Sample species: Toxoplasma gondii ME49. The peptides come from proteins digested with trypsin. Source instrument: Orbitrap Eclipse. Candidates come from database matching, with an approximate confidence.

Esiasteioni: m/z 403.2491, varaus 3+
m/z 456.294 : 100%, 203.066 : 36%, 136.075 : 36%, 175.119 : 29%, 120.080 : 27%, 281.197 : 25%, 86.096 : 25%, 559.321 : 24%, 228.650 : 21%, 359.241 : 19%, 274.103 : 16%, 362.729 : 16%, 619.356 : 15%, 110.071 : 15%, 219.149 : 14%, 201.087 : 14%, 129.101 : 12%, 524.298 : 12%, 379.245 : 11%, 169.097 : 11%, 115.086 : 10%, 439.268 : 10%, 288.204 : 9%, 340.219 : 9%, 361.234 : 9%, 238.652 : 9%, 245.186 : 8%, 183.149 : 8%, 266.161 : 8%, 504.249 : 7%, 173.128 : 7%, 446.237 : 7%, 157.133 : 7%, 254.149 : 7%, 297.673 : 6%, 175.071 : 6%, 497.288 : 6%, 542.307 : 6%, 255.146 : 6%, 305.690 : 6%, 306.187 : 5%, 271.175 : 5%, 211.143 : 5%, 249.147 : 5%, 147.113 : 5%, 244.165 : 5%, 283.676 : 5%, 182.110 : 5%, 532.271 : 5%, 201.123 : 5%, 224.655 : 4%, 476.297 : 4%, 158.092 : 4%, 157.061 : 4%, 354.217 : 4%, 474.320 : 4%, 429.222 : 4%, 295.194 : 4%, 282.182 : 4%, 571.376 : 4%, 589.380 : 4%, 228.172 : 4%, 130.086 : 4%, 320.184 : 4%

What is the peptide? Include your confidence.
HKIPLYPAIR
Certainty: high

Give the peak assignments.
86.096,L/I immonium
110.071,H immonium
136.075,Y immonium
158.092,y1-NH3+
169.097,int(PA)
175.119,y1+
183.149,int(IP-CO)
211.143,int(IP)
228.650,y4++
238.652,b4++
266.161,b2+
271.175,y2-NH3+
282.182,int(PAI)
288.204,y2+
295.194,b5++
359.241,y3+
361.234,b3-H2O+
379.245,b3+
439.268,y4-NH3+
456.294,y4+
476.297,b4+
571.376,b5-H2O+
589.380,b5+
619.356,y5+

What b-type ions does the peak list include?
b2, b3, b4 and b5.

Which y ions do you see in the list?
y1, y2, y3, y4 and y5.

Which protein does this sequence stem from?
Ser/Thr phosphatase family protein (TGME49_297650, S8GJY7), residues 531 to 540.

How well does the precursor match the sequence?
Computed m/z 403.2485, giving +1.5 ppm error.